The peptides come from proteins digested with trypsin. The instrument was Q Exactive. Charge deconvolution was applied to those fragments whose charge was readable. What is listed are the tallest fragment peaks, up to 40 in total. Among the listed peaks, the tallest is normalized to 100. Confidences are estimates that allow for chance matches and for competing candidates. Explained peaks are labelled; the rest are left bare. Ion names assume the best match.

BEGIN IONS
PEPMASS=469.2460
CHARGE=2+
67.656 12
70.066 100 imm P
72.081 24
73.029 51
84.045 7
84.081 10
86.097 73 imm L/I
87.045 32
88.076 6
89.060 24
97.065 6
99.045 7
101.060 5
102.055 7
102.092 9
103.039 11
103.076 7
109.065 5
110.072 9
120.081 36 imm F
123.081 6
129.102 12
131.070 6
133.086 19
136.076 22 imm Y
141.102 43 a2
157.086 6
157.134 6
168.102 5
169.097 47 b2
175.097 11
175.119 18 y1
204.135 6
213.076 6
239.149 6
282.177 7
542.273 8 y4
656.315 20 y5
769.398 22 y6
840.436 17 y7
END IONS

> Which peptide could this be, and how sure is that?
PALNGYFR
Confidence in the match: 98%

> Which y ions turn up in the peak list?
y1, y4, y5, y6 and y7.

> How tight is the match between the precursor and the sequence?
The theoretical m/z is 469.2482, which gives an error of -4.6 ppm.

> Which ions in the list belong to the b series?
b2.